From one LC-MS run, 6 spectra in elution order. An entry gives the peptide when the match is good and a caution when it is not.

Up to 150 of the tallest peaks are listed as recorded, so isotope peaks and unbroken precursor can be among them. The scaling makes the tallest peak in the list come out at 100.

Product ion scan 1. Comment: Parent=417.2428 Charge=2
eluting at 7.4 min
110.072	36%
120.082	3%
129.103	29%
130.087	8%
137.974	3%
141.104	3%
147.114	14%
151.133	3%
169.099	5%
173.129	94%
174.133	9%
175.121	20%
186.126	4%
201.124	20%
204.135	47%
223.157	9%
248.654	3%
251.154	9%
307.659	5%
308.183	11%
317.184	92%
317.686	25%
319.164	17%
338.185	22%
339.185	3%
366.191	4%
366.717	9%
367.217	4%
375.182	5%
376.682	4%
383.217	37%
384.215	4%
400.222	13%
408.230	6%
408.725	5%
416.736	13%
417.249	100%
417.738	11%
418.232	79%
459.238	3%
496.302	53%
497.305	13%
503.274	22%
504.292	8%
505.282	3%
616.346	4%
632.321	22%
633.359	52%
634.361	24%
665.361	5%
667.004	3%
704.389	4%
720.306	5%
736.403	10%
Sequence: TVHLHAR
Estimated probability: 0.80
Runners-up: n/a
Precursor neutral mass: 832.471 Da
Ion assignments: imm(H) 110.07 | a2 173.13 | a2 M+1 174.13 | y1 175.12 | b2 201.12 | int. HL-28 223.16 | y4^2 248.65 | int. HL 251.15 | y5^2 317.18 | y5^2 M+1 317.69 | b3 338.19 | y3-17 366.19 | y6^2 366.72 | y6^2 M+1 367.22 | y3 383.22 | prec-18^2 408.23 | prec-17^2 408.73 | y4 496.30 | y4 M+1 497.31 | y5 633.36 | y5 M+1 634.36

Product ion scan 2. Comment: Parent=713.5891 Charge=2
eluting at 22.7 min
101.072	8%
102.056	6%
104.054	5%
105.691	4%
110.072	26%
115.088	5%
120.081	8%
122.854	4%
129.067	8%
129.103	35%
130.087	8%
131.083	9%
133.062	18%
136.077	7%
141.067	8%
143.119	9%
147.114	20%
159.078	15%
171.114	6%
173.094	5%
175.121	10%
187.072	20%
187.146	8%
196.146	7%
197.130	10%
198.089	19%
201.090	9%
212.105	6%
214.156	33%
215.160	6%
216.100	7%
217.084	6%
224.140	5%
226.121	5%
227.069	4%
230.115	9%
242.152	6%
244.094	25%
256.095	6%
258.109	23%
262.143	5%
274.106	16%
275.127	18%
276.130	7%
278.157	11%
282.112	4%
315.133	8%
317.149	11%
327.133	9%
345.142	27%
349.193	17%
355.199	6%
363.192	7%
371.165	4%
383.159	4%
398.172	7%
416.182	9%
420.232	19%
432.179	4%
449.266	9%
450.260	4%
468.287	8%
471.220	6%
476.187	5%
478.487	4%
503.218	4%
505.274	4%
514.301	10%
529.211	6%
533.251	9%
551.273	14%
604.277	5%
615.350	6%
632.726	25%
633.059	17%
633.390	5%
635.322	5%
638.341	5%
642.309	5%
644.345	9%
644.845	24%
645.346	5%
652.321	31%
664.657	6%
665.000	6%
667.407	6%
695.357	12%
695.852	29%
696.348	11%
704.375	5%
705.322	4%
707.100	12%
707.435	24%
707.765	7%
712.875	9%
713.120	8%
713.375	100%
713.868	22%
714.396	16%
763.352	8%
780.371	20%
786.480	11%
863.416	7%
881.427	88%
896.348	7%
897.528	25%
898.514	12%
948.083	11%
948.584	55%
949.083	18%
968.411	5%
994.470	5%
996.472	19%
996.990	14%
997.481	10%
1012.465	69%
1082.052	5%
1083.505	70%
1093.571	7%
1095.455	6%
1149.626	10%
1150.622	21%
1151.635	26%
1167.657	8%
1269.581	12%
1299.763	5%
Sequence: not identified
Precursor neutral mass: 1425.164 Da
A peptide near this m/z would explain some peaks: ASGEAMTQTMAAMK (2+), giving y1 147.11 | b2 159.08 | b3 216.10 | b4 345.14 | y3 349.19 | y7 780.37 | y8 881.43 | y9 1012.47 | y10 1083.51

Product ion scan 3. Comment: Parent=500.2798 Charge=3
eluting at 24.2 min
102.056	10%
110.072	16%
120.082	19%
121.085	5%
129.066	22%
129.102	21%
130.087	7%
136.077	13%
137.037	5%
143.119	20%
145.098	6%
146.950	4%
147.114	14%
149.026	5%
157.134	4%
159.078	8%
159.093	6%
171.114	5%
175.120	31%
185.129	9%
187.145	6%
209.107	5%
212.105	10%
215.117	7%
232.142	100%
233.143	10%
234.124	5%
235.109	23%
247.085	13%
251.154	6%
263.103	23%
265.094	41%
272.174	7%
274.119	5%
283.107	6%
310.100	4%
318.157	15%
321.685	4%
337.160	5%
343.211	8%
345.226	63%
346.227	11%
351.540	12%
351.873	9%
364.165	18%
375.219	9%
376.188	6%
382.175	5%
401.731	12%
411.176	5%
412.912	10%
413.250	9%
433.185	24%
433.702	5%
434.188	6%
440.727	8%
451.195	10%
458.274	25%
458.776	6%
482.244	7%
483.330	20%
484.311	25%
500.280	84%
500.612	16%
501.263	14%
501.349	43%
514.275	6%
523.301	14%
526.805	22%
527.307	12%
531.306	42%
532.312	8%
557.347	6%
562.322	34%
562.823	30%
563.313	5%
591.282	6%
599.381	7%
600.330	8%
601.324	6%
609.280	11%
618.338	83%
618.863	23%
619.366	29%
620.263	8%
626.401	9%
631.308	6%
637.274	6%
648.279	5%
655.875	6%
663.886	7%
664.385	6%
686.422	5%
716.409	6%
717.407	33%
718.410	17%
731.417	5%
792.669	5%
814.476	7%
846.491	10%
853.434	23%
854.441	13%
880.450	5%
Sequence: DFLAHLAPTTTRR
Estimated probability: 0.95
Runners-up: n/a
Bond coverage: 7 of 12 | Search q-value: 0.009 | Protein match: Glycosyl transferase (C3Y92_09860, A0A4P6HK44) | Precursor neutral mass: 1497.818 Da | Order taken from the database: D1-F2, P8-R12
Ion assignments: imm(H) 110.07 | imm(F) 120.08 | imm(F) M+1 121.09 | y1 175.12 | a2 235.11 | b2 263.10 | y10^3 375.22 | b3 376.19 | y7^2 401.73 | y11^3 412.91 | y11^3 M+1 413.25 | y8^2 458.27 | y8^2 M+1 458.78 | prec^3 500.28 | prec^3 M+1 500.61 | y9^2 526.81 | y9^2 M+1 527.31 | y10^2 562.32 | y10^2 M+1 562.82 | y11^2 618.86 | y11^2 M+1 619.37 | y6 731.42

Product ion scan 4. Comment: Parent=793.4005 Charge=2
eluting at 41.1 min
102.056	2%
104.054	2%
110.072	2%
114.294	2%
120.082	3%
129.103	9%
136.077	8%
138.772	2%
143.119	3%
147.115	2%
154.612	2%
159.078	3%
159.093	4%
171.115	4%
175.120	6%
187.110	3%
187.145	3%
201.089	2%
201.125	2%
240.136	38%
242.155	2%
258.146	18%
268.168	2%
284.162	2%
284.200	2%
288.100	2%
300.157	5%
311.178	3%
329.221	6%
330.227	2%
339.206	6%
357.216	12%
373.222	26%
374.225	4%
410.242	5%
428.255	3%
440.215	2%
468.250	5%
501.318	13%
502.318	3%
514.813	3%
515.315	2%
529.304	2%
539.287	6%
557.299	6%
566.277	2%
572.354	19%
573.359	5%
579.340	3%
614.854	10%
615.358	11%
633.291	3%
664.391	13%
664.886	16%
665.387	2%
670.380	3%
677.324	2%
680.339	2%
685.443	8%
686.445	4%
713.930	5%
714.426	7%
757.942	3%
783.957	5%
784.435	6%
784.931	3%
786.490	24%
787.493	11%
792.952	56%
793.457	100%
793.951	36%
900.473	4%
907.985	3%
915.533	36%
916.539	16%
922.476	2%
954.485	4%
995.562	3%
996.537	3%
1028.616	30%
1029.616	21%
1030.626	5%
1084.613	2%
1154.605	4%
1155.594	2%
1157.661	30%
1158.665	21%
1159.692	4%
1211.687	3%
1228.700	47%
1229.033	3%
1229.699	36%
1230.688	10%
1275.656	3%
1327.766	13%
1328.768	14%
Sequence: unassigned
Precursor neutral mass: 1584.786 Da

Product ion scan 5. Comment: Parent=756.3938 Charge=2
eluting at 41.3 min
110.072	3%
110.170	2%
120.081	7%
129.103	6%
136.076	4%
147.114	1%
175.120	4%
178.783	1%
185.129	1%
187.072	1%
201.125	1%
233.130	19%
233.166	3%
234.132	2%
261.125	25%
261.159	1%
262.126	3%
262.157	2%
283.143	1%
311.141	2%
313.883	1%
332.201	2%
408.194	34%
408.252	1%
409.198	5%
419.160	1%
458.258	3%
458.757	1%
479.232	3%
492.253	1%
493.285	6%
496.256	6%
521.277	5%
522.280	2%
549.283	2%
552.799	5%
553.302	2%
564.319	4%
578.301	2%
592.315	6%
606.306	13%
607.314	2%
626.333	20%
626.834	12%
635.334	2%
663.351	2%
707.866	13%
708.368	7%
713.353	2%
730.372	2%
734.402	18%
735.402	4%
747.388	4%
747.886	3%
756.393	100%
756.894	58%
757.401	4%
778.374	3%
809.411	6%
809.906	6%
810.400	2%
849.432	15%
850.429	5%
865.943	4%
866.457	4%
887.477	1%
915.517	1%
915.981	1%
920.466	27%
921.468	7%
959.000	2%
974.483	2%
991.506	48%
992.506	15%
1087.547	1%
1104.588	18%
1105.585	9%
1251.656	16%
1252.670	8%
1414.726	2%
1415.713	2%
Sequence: not identified
Precursor neutral mass: 1510.773 Da

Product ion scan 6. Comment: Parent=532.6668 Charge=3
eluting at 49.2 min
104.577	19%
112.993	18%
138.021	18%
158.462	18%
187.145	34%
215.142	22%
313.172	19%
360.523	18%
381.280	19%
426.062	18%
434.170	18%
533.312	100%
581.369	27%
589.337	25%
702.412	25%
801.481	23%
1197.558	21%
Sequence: TLVATLPVVLNALSGK
Estimated probability: 0.90
Runners-up: n/a
Bond coverage: 4 of 15 | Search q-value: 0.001 | Protein match: Protein translocase subunit SecA (secA, A0A4P6HRF0) | Precursor neutral mass: 1594.979 Da | Order taken from the database: T1-L2, V3-V8, N11-K16
Ion assignments: a2 187.15 | b2 215.14 | b6-18 581.37 | y6 589.34 | y7 702.41 | y8 801.48

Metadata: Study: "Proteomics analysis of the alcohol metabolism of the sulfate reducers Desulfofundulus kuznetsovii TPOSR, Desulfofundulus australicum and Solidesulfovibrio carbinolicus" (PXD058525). The sample: material: cells; genotype: wild type; treatment: electron donor: methanol; dose: 20 mM; medium: sulfate basal medium with cobalt and vitamin B12; time: mid-exponential phase. Proteins were digested with trypsin. The peptide ions were fragmented by HCD; the mass spectrometer was Orbitrap Exploris 480.